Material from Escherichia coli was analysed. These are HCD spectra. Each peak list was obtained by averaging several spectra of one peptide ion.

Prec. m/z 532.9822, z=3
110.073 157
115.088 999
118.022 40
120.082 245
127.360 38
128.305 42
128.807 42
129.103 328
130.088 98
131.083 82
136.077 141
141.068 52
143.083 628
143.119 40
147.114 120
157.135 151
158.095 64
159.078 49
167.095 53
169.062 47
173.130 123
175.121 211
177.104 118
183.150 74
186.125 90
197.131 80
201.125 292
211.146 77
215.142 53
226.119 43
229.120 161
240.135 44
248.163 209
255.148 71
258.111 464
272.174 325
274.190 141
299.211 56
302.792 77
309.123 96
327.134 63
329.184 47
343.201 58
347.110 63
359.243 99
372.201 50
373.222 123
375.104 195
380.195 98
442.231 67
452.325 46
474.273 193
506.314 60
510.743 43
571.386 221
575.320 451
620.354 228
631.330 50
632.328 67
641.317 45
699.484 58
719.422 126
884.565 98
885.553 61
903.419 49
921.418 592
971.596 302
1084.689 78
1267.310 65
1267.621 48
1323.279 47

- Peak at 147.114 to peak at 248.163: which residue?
  Here the gap is 101.049, a match for threonine (T) with its residue mass of 101.048.

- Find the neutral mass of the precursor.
  Result 1595.925 Da; calc: (m/z − 1.00728) × 3.

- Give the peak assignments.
  147.114 is y1, 248.163 is y2, 571.386 is y5, 699.484 is y6, 884.565 is y8, 971.596 is y9, 1084.689 is y10, 143.083 is b2, 258.111 is b3, 442.231 is b5, 129.103 is y1-H2O, 130.088 is y1-NH3, 719.422 is y14-NH3²⁺, 115.088 is a2, 329.184 is int AISG, 343.201 is int AAIS, 452.325 is int KPLI, 885.553 is y8+i

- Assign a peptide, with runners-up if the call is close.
  AADLAAISGQKPLITK 0.99